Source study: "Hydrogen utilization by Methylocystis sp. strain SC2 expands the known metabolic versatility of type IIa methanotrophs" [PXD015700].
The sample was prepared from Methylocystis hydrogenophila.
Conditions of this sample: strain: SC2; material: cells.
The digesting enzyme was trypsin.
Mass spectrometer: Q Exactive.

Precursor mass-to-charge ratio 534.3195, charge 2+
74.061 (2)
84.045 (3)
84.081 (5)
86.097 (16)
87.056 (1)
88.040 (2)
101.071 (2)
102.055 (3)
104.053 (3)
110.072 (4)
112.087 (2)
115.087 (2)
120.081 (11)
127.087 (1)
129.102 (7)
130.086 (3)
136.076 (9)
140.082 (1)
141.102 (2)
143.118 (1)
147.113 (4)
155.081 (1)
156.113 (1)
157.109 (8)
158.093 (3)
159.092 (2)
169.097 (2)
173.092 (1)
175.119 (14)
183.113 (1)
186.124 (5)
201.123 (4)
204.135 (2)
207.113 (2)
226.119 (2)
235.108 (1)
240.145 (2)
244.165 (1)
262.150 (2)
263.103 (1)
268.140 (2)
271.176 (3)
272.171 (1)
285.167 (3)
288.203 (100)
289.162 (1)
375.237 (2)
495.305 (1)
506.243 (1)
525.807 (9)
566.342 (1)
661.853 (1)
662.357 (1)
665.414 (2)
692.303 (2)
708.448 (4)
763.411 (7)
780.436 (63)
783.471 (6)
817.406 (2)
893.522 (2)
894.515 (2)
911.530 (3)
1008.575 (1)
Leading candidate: RQPLAVDLR
Assignment confidence: 0.99
Mods: none
Share of listed intensity explained: 70%
Bond coverage: 7 of 8
Protein: Phosphate-specific transport system accessory protein PhoU (phoU, A0A3G8M7Y2)
Measured neutral mass: 1066.624 Da
Residues whose order the peaks leave open: P3-L4
Interpreted peaks: [(175.119, "y1"), (288.203, "y2"), (783.471, "y7"), (911.530, "y8"), (285.167, "b2"), (495.305, "b4"), (566.342, "b5"), (665.414, "b6"), (780.436, "b7"), (893.522, "b8"), (157.109, "y1-H2O"), (158.093, "y1-NH3"), (271.176, "y2-NH3"), (268.140, "b2-NH3"), (763.411, "b7-NH3"), (525.807, "prec-NH3^2"), (226.119, "internal QP"), (84.045, "immonium Q-NH3"), (86.097, "immonium L/I"), (88.040, "immonium D"), (101.071, "immonium Q"), (112.087, "immonium R-NH3")]